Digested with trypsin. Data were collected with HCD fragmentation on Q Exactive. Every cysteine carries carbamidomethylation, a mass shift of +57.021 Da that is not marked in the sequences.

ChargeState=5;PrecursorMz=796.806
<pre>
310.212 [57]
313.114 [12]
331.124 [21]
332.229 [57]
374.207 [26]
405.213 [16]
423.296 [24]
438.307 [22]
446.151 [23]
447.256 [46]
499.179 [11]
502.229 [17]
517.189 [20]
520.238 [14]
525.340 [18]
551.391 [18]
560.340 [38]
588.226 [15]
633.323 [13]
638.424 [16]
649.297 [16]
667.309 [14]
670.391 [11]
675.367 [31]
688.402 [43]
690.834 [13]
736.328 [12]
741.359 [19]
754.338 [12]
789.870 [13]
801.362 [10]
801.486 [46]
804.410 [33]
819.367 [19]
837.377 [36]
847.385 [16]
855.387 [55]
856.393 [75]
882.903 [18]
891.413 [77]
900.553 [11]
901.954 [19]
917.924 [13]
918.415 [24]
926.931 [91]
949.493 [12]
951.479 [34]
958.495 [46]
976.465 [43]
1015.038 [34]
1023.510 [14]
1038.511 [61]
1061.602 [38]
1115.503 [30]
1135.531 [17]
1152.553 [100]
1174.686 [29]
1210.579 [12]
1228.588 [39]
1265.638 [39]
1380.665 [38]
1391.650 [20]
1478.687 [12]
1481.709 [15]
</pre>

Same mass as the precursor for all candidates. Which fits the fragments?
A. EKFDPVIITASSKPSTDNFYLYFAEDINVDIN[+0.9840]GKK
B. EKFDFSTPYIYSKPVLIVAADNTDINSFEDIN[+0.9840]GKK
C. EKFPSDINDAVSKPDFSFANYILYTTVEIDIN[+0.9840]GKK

Best fit: B

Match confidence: 99%
Fragment matches: {"internal-PVL": 310.21, "internal-DNT-H2O": 313.11, "internal-DNT": 331.12, "y3": 332.23, "internal-PYI": 374.21, "b3": 405.21, "internal-PVLI": 423.30, "internal-KPVL": 438.31, "internal-DNTD": 446.15, "y4": 447.26, "b4-H2O": 502.23, "b4": 520.24, "y5": 560.34, "y11^2": 633.32, "b5-H2O": 649.30, "b5": 667.31, "y6": 675.37, "y12^2": 690.83, "b6-H2O": 736.33, "y13^2": 741.36, "b6": 754.34, "y14-NH3^2": 789.87, "y7": 804.41, "b7-H2O": 837.38, "y15-NH3^2": 847.39, "b7": 855.39, "y16-NH3^2": 882.90, "y16^2": 891.41, "b15^2": 901.95, "y17-H2O^2": 917.92, "y17-NH3^2": 918.42, "y17^2": 926.93, "b16-H2O^2": 949.49, "y8": 951.48, "b16^2": 958.50, "y18^2": 976.47, "b17^2": 1015.04, "y9": 1038.51, "b9": 1115.50, "y10-NH3": 1135.53, "y10": 1152.55, "b10-H2O": 1210.58, "b10": 1228.59, "y11": 1265.64, "y12": 1380.67, "b11": 1391.65, "b12": 1478.69, "y13": 1481.71}